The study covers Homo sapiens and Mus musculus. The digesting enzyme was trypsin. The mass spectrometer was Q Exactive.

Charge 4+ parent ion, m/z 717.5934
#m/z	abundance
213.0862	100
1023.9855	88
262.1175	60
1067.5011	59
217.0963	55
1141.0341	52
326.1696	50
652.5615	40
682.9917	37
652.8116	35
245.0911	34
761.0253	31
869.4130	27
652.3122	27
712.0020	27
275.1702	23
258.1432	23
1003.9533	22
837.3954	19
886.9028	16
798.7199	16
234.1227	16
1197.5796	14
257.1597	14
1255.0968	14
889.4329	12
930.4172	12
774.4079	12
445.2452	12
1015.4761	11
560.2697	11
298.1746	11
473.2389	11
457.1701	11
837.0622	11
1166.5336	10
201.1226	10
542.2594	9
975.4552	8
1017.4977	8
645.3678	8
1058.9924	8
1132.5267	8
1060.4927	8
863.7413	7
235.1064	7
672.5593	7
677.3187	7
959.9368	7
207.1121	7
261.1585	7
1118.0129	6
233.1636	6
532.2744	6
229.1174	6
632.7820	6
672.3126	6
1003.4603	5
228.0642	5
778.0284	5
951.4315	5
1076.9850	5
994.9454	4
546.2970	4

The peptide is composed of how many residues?
24 residues in total.

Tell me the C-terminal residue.
The residue is lysine (K).

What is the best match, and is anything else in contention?
FNPDIFSPGVRFPESC[+57.0215]QDEVRDQK
Probability: 99%
Runners-up: none close

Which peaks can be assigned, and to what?
201.12 = internal-DI-28, 207.11 = internal-FS-28, 213.09 = internal-PD, 217.10 = internal-FS-18, 229.12 = internal-DI, 233.16 = internal-IF-28, 234.12 = a2, 235.11 = internal-FS, 245.09 = b2-17, 257.16 = y2-18, 258.14 = y2-17, 261.16 = internal-IF, 262.12 = b2, 275.17 = y2, 326.17 = internal-PDI, 445.25 = internal-IFSP, 457.17 = b4-17, 473.24 = internal-PDIF, 546.30 = y4, 560.27 = internal-PDIFS, 632.78 = y10(2+), 645.37 = y5, 652.31 = y22(4+), 652.56 = y22(4+)+i, 652.81 = y22(4+)+2i, 682.99 = y17(3+), 712.00 = y18(3+), 761.03 = y19(3+), 774.41 = y6, 798.72 = y20(3+), 837.06 = y21(3+), 837.40 = b15-17(2+), 869.41 = y22(3+), 889.43 = y7, 975.46 = b9, 1015.48 = y17-17(2+), 1017.50 = y8, 1023.99 = y17(2+), 1058.99 = y18-17(2+), 1067.50 = y18(2+), 1132.53 = y19-17(2+), 1141.03 = y19(2+), 1197.58 = y20(2+), 1255.10 = y21(2+)